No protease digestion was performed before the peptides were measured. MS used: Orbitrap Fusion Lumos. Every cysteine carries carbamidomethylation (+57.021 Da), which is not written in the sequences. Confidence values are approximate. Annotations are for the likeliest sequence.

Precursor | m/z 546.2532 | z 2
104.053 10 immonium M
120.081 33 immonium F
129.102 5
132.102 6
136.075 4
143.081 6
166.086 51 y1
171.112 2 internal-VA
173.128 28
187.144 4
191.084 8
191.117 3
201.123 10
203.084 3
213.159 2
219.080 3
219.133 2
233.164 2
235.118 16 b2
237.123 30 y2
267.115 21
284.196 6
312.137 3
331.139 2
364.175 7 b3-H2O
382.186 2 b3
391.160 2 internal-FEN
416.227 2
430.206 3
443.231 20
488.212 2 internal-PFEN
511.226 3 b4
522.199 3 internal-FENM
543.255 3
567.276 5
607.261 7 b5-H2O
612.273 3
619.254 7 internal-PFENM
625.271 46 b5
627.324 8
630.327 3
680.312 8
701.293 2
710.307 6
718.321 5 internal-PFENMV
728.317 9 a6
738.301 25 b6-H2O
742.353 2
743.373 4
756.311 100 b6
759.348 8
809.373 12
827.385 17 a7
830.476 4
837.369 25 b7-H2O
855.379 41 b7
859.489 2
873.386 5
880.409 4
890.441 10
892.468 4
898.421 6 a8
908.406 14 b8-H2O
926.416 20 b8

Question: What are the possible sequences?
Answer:
1. HPFENMVAF (prob. 99%)

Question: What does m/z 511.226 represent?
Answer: Assignment for m/z 511.226: b4, i.e. the first 4 residues (HPFE), charge 1+.

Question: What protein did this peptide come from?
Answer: Jouberin (AHI1, Q8N157, Homo sapiens), residues 896 to 904.

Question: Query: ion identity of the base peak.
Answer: m/z 756.311 represents b6, namely the first 6 residues (HPFENM), charge 1+.

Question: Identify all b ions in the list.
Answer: b2, b3, b4, b5, b6, b7 and b8.